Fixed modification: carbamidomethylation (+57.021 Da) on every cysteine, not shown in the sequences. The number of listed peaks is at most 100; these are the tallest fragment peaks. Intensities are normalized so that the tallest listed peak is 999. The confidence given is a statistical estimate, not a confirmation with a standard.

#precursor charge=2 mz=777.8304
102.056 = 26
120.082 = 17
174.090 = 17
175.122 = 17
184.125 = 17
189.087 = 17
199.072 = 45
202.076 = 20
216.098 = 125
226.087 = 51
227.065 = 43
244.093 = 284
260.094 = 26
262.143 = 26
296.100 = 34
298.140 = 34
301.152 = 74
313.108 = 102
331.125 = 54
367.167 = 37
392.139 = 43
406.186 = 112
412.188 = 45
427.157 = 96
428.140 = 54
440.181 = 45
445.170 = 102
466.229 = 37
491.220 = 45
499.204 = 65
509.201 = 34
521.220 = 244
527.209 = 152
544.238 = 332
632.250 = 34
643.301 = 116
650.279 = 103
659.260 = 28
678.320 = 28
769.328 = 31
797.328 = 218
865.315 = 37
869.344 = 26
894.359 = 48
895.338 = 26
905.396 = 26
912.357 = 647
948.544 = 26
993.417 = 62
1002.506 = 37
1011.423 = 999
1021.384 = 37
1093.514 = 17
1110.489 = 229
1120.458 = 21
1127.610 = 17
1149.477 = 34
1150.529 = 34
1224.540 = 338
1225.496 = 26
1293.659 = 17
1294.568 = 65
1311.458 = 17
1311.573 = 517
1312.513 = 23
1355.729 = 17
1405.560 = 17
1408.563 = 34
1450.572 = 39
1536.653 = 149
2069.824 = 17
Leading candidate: NESNVVDFEDSGDK, 99%
PTMs: none
Calculated mass: 1553.6482 Da
Intensity explained: 79%
Cleavages seen: 11 of 13
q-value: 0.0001
Stretches of unproven order: N1-E2, S11-G12
Fragment ions:
imm(E)	102.06
imm(F)	120.08
a2	216.10
b2-NH3	227.07
b2	244.09
y2	262.14
y3-H2O	301.15
b3-H2O	313.11
b3	331.13
y4	406.19
b4-H2O	427.16
b4-NH3	428.14
b4	445.17
y5	521.22
b5-NH3	527.21
b5	544.24
y6-H2O	632.25
b6	643.30
prec-NH3++	769.33
y7	797.33
y8-H2O	894.36
y8-NH3	895.34
b8	905.40
y8	912.36
y9-H2O	993.42
y9	1011.42
y10	1110.49
b10	1149.48
y11	1224.54
y12-NH3	1294.57
y12	1311.57
b13	1408.56

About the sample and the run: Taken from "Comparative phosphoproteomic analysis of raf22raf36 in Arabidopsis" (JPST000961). Sampled organism(s): Arabidopsis thaliana. The peptides result from digestion with trypsin. The instrument was TripleTOF 5600.